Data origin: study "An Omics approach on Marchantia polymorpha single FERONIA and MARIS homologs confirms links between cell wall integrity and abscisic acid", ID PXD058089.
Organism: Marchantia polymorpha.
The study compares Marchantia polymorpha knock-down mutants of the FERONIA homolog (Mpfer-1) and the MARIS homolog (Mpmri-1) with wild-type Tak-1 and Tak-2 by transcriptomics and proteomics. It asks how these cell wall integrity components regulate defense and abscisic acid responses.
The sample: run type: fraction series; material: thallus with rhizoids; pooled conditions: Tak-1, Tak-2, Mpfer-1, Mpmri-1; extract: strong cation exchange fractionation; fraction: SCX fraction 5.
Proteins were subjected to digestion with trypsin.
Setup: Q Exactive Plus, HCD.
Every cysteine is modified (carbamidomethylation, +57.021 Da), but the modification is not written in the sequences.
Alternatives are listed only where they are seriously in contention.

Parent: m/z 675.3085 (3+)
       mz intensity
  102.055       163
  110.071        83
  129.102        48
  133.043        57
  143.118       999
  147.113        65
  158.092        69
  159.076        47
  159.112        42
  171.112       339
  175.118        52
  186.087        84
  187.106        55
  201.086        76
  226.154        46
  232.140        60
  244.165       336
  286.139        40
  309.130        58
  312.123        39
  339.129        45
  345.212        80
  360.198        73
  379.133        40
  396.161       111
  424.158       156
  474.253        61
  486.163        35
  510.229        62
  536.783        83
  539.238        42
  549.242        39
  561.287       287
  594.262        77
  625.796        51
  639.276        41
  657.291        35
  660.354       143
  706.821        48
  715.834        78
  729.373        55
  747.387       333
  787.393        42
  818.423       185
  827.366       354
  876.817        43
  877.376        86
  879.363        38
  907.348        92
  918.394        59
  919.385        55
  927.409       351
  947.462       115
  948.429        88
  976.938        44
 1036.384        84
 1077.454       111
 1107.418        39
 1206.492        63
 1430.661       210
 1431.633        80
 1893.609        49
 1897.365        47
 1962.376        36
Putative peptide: AVDNGHPGEAEEASVSETPK
Posterior probability: 0.90
Alternatives: nothing close
Monoisotopic mass: 2022.9130 Da; Precursor error: -4.6 ppm; Share of listed intensity explained: 70%; Backbone bonds with an ion: 14 of 19; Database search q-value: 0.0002
Explained peaks: {"y1": 147.113, "y2": 244.165, "y3": 345.212, "y4": 474.253, "y5": 561.287, "y6": 660.354, "y7": 747.387, "y8": 818.423, "y9": 947.462, "y14": 1430.661, "y14^2": 715.834, "y18^2": 927.409, "y19^2": 976.938, "b2": 171.112, "b3": 286.139, "b6": 594.262, "b9": 877.376, "b11": 1077.454, "b12": 1206.492, "b13^2": 639.276, "y1-18": 129.102, "y2-18": 226.154, "y7-18": 729.373, "a2": 143.118, "internal AS": 159.076, "internal SV-28": 159.112, "internal SV": 187.106, "internal EA": 201.086, "internal NGH": 309.130, "internal DNGH": 424.158, "imm(E)": 102.055, "imm(H)": 110.071}